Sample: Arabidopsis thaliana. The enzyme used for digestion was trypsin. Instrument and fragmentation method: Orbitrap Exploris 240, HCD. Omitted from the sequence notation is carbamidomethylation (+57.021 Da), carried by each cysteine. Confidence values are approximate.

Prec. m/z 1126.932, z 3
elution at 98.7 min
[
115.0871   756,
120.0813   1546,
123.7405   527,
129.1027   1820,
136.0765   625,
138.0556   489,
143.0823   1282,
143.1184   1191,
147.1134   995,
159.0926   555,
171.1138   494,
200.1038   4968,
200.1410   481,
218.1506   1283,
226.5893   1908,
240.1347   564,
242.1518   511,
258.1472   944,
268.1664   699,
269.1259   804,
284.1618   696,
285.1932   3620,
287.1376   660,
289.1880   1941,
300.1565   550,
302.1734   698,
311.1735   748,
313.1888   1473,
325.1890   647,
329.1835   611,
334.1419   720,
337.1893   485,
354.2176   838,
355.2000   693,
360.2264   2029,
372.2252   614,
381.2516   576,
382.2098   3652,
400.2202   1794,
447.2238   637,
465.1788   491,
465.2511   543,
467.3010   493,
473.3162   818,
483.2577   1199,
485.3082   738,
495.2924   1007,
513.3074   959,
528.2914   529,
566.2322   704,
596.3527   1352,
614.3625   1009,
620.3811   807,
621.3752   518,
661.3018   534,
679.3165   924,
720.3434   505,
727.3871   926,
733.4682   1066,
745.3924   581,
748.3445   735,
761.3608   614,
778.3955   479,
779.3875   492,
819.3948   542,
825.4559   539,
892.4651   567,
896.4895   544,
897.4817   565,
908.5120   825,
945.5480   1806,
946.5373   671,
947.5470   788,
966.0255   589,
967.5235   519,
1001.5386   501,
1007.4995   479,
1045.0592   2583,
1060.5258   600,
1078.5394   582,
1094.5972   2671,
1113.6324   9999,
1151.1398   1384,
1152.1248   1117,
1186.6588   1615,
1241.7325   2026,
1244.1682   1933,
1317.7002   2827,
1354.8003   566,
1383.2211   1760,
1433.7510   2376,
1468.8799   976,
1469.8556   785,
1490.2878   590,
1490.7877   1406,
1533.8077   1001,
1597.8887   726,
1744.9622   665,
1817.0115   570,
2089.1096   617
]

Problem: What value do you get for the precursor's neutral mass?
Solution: The expression (m/z − 1.00728) × 3 evaluates to 3377.774 Da.

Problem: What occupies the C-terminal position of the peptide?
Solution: Lysine (K)

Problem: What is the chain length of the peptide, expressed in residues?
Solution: 33 residues.

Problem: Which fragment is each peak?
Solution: y1 147.1134, y2 218.1506, y3 289.1880, y4 360.2264, y5 473.3162, y6 620.3811, y7 733.4682, y9 945.5480, y11 1113.6324, y12 1241.7325, y12^2 621.3752, y13 1354.8003, y14 1468.8799, y15 1597.8887, y16 1744.9622, y17^2 908.5120, y18^2 966.0255, y19^2 1001.5386, y20 2089.1096, y20^2 1045.0592, y21^2 1094.5972, y22^2 1151.1398, y23^2 1186.6588, y24^2 1244.1682, y25^2 1317.7002, y26^2 1383.2211, y27^2 1433.7510, y28^2 1490.2878, y29^2 1533.8077, b2 143.0823, b3 200.1038, b4 313.1888, b5 400.2202, b6 513.3074, b7 614.3625, b8 745.3924, b9 892.4651, b10 1007.4995, b11 1078.5394, y1-H2O 129.1027, y2-H2O 200.1410, b5-H2O 382.2098, b6-H2O 495.2924, b7-H2O 596.3527, b8-H2O 727.3871, b11-H2O 1060.5258, a2 115.0871, a4 285.1932, a5 372.2252, a6 485.3082, internal-GL-CO 143.1184, internal-GL 171.1138, internal-GLS-H2O 240.1347, internal-AGL 242.1518, internal-GLS 258.1472, internal-SLT-H2O 284.1618, internal-DAI 300.1565, internal-SLT 302.1734, internal-AGLS 329.1835, internal-FDA 334.1419, internal-FDAI 447.2238, immonium F 120.0813, y28^2 isotope 1490.7877

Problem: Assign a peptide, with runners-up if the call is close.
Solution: AAGLSLTMFDAIVSADAFENLKPAPDIFLAAAK - confident

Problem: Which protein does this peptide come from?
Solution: Protein SUPPRESSOR OF QUENCHING 1, chloroplastic (SOQ1, Q8VZ10), residues 196 to 228; the same sequence is also encoded elsewhere (other genes: 4).

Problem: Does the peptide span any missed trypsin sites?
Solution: Missed cleavages: none.

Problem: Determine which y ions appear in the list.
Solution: y1, y2, y3, y4, y5, y6, y7, y9, y11, y12, y13, y14, y15, y16, y17, y18, y19, y20, y21, y22, y23, y24, y25, y26, y27, y28 and y29.

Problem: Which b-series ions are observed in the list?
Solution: b2, b3, b4, b5, b6, b7, b8, b9, b10 and b11.